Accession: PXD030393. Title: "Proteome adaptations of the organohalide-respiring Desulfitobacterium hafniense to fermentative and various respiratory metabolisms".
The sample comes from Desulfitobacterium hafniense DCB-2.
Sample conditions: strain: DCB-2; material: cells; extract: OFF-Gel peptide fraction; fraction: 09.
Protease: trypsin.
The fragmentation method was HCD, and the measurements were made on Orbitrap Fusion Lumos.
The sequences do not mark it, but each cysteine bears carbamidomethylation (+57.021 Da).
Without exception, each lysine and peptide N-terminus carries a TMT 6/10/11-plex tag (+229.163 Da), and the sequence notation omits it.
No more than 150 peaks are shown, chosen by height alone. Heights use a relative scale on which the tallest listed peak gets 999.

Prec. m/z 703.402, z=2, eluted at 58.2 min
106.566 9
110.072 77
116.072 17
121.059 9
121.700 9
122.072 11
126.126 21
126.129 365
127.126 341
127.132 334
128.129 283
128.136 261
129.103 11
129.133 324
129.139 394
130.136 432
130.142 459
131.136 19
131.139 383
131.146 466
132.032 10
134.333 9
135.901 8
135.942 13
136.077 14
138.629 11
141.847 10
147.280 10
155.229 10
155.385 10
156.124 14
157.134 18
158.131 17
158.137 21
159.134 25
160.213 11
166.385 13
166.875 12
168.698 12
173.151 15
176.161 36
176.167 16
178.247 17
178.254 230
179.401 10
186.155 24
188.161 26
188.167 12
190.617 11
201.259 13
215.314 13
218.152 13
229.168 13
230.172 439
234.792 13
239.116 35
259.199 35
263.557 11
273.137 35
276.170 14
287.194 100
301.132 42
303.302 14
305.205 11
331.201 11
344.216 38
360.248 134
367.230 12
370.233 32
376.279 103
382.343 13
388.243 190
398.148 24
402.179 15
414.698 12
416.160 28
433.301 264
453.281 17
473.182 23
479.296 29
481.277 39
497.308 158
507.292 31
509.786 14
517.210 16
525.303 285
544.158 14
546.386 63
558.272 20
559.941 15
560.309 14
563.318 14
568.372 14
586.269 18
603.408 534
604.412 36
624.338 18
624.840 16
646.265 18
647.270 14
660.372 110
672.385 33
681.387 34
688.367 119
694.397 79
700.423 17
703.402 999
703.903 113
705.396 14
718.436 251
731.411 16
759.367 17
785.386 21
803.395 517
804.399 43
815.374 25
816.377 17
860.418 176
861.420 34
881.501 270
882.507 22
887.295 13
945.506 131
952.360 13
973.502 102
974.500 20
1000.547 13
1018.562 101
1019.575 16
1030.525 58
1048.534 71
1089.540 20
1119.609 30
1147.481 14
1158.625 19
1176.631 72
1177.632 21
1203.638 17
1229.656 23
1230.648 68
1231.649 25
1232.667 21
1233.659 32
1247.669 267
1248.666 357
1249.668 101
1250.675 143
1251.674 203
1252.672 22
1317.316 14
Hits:
* GTHYDGIGK, very high
Modifications: only the fixed ones | Calculated monoisotopic mass: 1404.7767 Da | Backbone bonds with an ion: 8 of 8 | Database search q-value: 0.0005 | Protein match: B3/4 domain protein (Dhaf_2205, B8FSM8) | Residues: 135-143 | Observed mass: 1404.789 Da
Assignments: 110.072 [imm H] | 126.126 [tag reporter] | 126.129 [tag reporter] | 127.126 [tag reporter] | 127.132 [tag reporter] | 128.129 [tag reporter] | 128.136 [tag reporter] | 129.133 [tag reporter] | 129.139 [tag reporter] | 130.136 [tag reporter] | 130.142 [tag reporter] | 131.136 [tag reporter] | 131.139 [tag reporter] | 131.146 [tag reporter] | 136.077 [imm Y] | 230.172 [cleaved tag] | 239.116 [int. TH] | 259.199 [a1] | 273.137 [int. HY-CO] | 287.194 [b1] | 301.132 [int. HY] | 360.248 [a2] | 370.233 [b2-H2O] | 376.279 [y1] | 388.243 [b2] | 402.179 [int. THY] | 416.160 [int. HYD] | 433.301 [y2] | 473.182 [int. HYDG] | 497.308 [a3] | 507.292 [b3-H2O] | 509.786 [y7²⁺] | 517.210 [int. THYD] | 525.303 [b3] | 546.386 [y3] | 560.309 [y8²⁺] | 603.408 [y4] | 604.412 [y4+i] | 660.372 [a4] | 688.367 [b4] | 694.397 [precursor-H2O²⁺] | 700.423 [y5-H2O] | 703.402 [precursor²⁺] | 703.903 [precursor²⁺+i] | 718.436 [y5] | 785.386 [b5-H2O] | 803.395 [b5] | 804.399 [b5+i] | 860.418 [b6] | 861.420 [b6+i] | 881.501 [y6] | 882.507 [y6+i] | 945.506 [a7] | 973.502 [b7] | 974.500 [b7+i] | 1000.547 [y7-H2O] | 1018.562 [y7] | 1030.525 [b8] | 1119.609 [y8]